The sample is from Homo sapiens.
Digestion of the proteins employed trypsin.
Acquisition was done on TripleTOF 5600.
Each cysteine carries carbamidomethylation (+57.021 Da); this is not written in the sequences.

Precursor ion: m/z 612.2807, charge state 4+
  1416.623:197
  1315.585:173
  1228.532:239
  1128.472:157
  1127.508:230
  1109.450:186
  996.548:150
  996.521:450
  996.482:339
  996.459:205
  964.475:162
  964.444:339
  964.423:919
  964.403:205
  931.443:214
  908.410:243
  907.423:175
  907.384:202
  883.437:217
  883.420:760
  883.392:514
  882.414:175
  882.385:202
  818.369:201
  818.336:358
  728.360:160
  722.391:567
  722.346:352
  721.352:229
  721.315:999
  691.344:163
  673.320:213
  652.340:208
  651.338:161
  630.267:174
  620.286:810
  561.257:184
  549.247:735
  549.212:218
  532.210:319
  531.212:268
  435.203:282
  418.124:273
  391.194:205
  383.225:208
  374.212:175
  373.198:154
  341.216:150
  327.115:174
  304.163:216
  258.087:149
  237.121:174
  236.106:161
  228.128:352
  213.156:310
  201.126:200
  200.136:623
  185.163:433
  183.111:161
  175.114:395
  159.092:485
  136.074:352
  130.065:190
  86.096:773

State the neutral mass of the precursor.
Multiplying (m/z − 1.00728) by 4 gives a neutral mass of 2445.094 Da.

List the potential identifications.
LVTSPCCIVTSTYGWTANMER
Posterior probability: 99%

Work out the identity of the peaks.
86.096	imm(L/I)
136.074	imm(Y)
159.092	imm(W)
185.163	a2
213.156	b2
304.163	y2
383.225	b4-18
418.124	int(PCC)
435.203	y3
531.212	int(PCCI)
532.210	y4-17
549.247	y4
620.286	y5
818.369	b7
907.423	y7
931.443	b8
964.423	y8
1127.508	y9
1228.532	y10
1315.585	y11
1416.623	y12

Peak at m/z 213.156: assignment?
The peak at m/z 213.156 is b2: the first 2 residues (LV), charge 1+.

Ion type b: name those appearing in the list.
b2, b7 and b8.

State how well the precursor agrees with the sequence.
Theoretical m/z 612.2854; mass error -7.8 ppm.

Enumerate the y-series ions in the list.
y2, y3, y4, y5, y7, y8, y9, y10, y11 and y12.